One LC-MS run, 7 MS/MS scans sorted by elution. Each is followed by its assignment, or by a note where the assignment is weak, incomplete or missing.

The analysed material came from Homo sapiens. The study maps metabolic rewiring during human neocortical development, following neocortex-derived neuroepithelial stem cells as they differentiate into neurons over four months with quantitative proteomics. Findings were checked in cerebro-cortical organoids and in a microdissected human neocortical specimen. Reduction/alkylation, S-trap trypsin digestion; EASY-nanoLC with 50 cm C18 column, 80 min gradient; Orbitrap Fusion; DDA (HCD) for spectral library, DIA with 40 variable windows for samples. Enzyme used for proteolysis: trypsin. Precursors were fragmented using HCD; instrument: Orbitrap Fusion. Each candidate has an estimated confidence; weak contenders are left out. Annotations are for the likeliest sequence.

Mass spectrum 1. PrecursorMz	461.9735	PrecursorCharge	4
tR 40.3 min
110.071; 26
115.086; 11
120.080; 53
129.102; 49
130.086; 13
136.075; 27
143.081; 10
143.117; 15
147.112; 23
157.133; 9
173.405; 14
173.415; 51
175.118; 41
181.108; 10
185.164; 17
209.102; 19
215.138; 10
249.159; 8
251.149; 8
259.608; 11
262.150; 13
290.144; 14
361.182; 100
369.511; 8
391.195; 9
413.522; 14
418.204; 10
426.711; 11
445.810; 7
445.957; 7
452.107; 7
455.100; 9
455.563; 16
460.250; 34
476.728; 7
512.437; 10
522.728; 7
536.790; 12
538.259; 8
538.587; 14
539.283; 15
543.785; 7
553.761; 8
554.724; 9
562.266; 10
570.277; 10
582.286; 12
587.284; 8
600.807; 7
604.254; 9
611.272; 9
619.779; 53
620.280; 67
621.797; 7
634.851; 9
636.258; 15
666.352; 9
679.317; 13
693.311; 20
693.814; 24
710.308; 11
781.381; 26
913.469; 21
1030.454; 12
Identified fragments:
| m/z | ion |
|---|---|
| 175.118 | y(1) |
| 290.144 | y(2) |
| 361.182 | y(3) |
| 460.250 | y(4) |
| 209.102 | b(2) |
| 259.608 | b(5)++ |
| 173.405 | b(5)+++ |
| 562.266 | b(10)++ |
| 619.779 | b(11)++ |
| 413.522 | b(11)+++ |
| 693.311 | b(12)++ |
| 611.272 | b(11)-NH3++ |
| 181.108 | a(2) |
| 110.071 | imm H |
| 120.080 | imm F |
| 136.075 | imm Y |
| 620.280 | b(11)++ 13C |
| 693.814 | b(12)++ 13C |
What it could be:
1. HAHGDQYK(+14.02)ATDFVADR [80%]

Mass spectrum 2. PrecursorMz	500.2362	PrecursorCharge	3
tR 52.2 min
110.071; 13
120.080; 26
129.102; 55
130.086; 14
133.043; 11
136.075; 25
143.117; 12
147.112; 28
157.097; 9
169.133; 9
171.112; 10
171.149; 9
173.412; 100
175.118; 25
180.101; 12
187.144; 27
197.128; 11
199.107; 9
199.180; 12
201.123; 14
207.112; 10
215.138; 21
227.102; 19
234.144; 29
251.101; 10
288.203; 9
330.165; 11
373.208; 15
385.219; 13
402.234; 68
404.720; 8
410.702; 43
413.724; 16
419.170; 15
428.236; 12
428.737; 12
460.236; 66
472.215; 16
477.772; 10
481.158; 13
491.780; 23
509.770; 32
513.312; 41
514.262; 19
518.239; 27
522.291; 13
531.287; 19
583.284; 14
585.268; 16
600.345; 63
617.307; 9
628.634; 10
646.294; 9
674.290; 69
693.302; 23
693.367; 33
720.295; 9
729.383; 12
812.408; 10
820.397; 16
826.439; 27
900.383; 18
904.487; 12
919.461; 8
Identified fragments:
| m/z | ion |
|---|---|
| 147.112 | y(1) |
| 234.144 | y(2) |
| 402.234 | y(4) |
| 820.397 | y(7) |
| 410.702 | y(7)++ |
| 919.461 | y(8) |
| 460.236 | y(8)++ |
| 509.770 | y(9)++ |
| 585.268 | y(10)++ |
| 693.302 | y(12)++ |
| 215.138 | b(2) |
| 330.165 | b(3) |
| 481.158 | b(4) |
| 129.102 | y(1)-H2O |
| 130.086 | y(1)-NH3 |
| 428.236 | y(8)-CH4SO++ |
| 477.772 | y(9)-CH4SO++ |
| 197.128 | b(2)-H2O |
| 187.144 | a(2) |
| 419.170 | M(+15.99)RD internal |
| 518.239 | VM(+15.99)RD internal |
| 428.737 | y(8)-CH4SO++ 13C |
What it could be:
1. LTDC(+47.98)VVM(+15.99)RDPASK [90%]
Molecular formula: C59H103N17O24S2

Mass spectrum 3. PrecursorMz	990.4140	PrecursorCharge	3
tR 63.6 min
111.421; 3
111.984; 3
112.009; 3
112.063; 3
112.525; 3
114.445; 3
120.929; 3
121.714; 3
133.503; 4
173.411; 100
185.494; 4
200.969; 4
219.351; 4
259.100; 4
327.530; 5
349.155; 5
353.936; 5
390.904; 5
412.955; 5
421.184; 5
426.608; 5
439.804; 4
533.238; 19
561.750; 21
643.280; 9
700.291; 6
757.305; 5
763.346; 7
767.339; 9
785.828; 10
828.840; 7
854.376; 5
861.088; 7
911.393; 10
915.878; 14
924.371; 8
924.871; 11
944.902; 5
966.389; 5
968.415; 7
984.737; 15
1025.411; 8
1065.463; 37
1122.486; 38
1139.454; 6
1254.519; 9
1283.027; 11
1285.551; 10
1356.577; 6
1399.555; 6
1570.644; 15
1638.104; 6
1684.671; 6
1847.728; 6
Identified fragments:
| m/z | ion |
|---|---|
| 767.339 | y(9) |
| 854.376 | y(10) |
| 911.393 | y(11) |
| 968.415 | y(12) |
| 1065.463 | y(13) |
| 533.238 | y(13)++ |
| 1122.486 | y(14) |
| 561.750 | y(14)++ |
| 1285.551 | y(15) |
| 643.280 | y(15)++ |
| 915.878 | y(21)++ |
| 259.100 | b(3) |
| 763.346 | b(8) |
| 1025.411 | b(10) |
| 1139.454 | b(12) |
| 1399.555 | b(14) |
| 700.291 | b(14)++ |
| 757.305 | b(16)++ |
| 1570.644 | b(17) |
| 785.828 | b(17)++ |
| 1684.671 | b(18) |
| 1847.728 | b(19) |
| 924.371 | b(19)++ |
| 984.737 | p-NH3+++ |
| 924.871 | b(19)++ 13C |
What it could be:
1. SGNFGGSRN(+0.98)M(+15.99)GGPYGGGNYGPGGSGGSGGYGGR [85%]
Molecular formula: C121H173N41O46S

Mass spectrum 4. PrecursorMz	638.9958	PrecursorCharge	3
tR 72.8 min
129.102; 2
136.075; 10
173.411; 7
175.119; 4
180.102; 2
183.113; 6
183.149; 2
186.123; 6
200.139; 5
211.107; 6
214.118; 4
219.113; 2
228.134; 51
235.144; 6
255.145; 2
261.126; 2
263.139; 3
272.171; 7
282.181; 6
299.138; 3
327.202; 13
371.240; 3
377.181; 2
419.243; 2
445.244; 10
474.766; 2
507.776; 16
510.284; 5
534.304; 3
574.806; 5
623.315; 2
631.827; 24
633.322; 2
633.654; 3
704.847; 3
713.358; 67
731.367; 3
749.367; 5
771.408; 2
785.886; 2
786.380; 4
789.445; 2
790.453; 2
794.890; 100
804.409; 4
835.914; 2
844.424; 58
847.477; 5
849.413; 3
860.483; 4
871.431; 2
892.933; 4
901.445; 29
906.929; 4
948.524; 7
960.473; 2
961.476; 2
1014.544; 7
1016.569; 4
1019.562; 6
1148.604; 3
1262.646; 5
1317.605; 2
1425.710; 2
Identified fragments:
| m/z | ion |
|---|---|
| 175.119 | y(1) |
| 272.171 | y(2) |
| 371.240 | y(3) |
| 186.123 | y(3)++ |
| 534.304 | y(4) |
| 790.453 | y(6) |
| 847.477 | y(7) |
| 948.524 | y(8) |
| 474.766 | y(8)++ |
| 1019.562 | y(9) |
| 510.284 | y(9)++ |
| 1148.604 | y(10) |
| 574.806 | y(10)++ |
| 1262.646 | y(11) |
| 631.827 | y(11)++ |
| 1425.710 | y(12) |
| 713.358 | y(12)++ |
| 794.890 | y(13)++ |
| 844.424 | y(14)++ |
| 901.445 | y(15)++ |
| 228.134 | b(2) |
| 327.202 | b(3) |
| 255.145 | y(2)-NH3 |
| 623.315 | y(11)-NH3++ |
| 704.847 | y(12)-NH3++ |
| 785.886 | y(13)-H2O++ |
| 786.380 | y(13)-NH3++ |
| 835.914 | y(14)-NH3++ |
| 892.933 | y(15)-NH3++ |
| 211.107 | b(2)-NH3 |
| 749.367 | b(6)-H2O |
| 200.139 | a(2) |
| 633.322 | p-NH3+++ |
| 214.118 | NV internal |
| 235.144 | VY-CO internal |
| 263.139 | VY internal |
| 377.181 | NVY internal |
| 136.075 | imm Y |
| 633.654 | p-NH3+++ 13C |
What it could be:
1. INVYYNEATGNK(+14.02)YVPR [90%]
Molecular formula: C87H131N23O26

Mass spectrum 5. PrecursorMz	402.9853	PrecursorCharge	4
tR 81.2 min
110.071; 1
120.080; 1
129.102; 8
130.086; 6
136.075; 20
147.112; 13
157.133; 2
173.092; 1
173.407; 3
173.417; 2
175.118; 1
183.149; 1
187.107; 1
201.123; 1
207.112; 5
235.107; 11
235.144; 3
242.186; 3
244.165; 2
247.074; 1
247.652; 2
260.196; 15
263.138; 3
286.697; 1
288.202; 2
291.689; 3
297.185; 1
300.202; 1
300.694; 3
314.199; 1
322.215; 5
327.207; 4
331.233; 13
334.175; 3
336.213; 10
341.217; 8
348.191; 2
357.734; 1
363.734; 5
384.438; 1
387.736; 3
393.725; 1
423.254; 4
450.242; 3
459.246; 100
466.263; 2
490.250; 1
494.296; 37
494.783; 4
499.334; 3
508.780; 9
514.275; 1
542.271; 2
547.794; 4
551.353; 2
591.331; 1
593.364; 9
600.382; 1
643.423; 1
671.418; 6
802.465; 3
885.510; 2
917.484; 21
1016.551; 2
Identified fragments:
| m/z | ion |
|---|---|
| 147.112 | y(1) |
| 260.196 | y(2) |
| 331.233 | y(3) |
| 494.296 | y(4) |
| 247.652 | y(4)++ |
| 593.364 | y(5) |
| 297.185 | y(5)++ |
| 499.334 | b(4) |
| 600.382 | b(5) |
| 300.694 | b(5)++ |
| 671.418 | b(6) |
| 336.213 | b(6)++ |
| 802.465 | b(7) |
| 917.484 | b(8) |
| 459.246 | b(8)++ |
| 1016.551 | b(9) |
| 508.780 | b(9)++ |
| 129.102 | y(1)-H2O |
| 130.086 | y(1)-NH3 |
| 242.186 | y(2)-H2O |
| 291.689 | b(5)-H2O++ |
| 327.207 | b(6)-H2O++ |
| 450.242 | b(8)-H2O++ |
| 643.423 | a(6) |
| 173.092 | TA internal |
| 201.123 | TV internal |
| 207.112 | YA-CO internal |
| 235.107 | YA internal |
| 235.144 | VY-CO internal |
| 244.165 | K(+14.02)T internal |
| 247.074 | MD internal |
| 263.138 | VY internal |
| 334.175 | VYA internal |
| 348.191 | YAL internal |
| 136.075 | imm Y |
What it could be:
1. RK(+14.02)TVTAMDVVYALK [65%]
2. R(+14.02)KTVTAMDVVYALK [20%]
The site of the modification is ambiguous.

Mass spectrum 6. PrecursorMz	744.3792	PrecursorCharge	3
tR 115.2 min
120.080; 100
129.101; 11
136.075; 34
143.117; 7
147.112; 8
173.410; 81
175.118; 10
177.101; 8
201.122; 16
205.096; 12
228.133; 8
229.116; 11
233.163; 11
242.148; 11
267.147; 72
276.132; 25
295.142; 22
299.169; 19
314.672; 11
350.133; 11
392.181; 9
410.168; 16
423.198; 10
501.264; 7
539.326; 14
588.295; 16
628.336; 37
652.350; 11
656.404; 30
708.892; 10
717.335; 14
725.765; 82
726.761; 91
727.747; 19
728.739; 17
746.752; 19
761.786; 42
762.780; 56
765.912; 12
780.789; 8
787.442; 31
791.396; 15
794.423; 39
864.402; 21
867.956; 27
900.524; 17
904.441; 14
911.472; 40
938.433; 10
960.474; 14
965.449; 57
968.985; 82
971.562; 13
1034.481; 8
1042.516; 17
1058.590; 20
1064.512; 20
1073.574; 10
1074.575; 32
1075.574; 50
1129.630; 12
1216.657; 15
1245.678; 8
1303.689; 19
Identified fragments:
| m/z | ion |
|---|---|
| 147.112 | y(1) |
| 656.404 | y(6) |
| 787.442 | y(7) |
| 900.524 | y(8) |
| 971.562 | y(9) |
| 1058.590 | y(10) |
| 1129.630 | y(11) |
| 1216.657 | y(12) |
| 1303.689 | y(13) |
| 652.350 | y(13)++ |
| 708.892 | y(14)++ |
| 765.912 | y(15)++ |
| 794.423 | y(16)++ |
| 867.956 | y(17)++ |
| 911.472 | y(18)++ |
| 968.985 | y(19)++ |
| 1042.516 | y(20)++ |
| 295.142 | b(2) |
| 410.168 | b(3) |
| 129.101 | y(1)-H2O |
| 960.474 | y(19)-NH3++ |
| 1034.481 | b(20)-NH3++ |
| 267.147 | a(2) |
| 350.133 | FDS internal |
| 120.080 | imm F |
What it could be:
1. FFDSFGNLSSASAIMGNPK(+14.02)VK [80%]

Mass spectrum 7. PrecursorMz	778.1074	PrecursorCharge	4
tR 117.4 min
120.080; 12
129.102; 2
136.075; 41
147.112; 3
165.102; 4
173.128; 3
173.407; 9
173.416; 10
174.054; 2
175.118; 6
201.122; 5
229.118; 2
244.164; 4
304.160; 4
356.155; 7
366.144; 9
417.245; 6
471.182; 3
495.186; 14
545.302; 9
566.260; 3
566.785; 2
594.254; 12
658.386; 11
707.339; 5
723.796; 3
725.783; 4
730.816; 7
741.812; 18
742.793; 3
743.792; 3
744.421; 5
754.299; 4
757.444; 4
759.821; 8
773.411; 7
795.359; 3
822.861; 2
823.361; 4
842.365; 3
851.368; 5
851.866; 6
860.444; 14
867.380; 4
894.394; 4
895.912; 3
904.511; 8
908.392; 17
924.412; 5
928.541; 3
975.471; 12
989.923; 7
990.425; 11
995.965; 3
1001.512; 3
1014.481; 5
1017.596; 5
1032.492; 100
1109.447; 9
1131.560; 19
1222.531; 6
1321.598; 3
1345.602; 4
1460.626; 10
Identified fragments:
| m/z | ion |
|---|---|
| 175.118 | y(1) |
| 304.160 | y(2) |
| 417.245 | y(3) |
| 545.302 | y(4) |
| 658.386 | y(5) |
| 773.411 | y(6) |
| 860.444 | y(7) |
| 975.471 | y(8) |
| 1032.492 | y(9) |
| 1131.560 | y(10) |
| 366.144 | b(2) |
| 495.186 | b(3) |
| 594.254 | b(4) |
| 707.339 | b(5) |
| 1345.602 | b(11) |
| 1460.626 | b(12) |
| 730.816 | b(12)++ |
| 822.861 | b(14)++ |
| 851.368 | b(15)++ |
| 908.392 | b(16)++ |
| 989.923 | b(17)++ |
| 1014.481 | y(9)-H2O |
| 842.365 | b(15)-H2O++ |
| 566.260 | a(4) |
| 173.128 | IS-CO internal |
| 201.122 | IS internal |
| 229.118 | EV internal |
| 356.155 | PSGN internal |
| 120.080 | imm F |
| 136.075 | imm Y |
| 823.361 | b(14)++ 13C |
| 851.866 | b(15)++ 13C |
| 990.425 | b(17)++ 13C |
What it could be:
1. FW(+31.99)EVISDEHGIDPSGNYVGDSDLQLER [90%]
Molecular formula: C135H197N35O50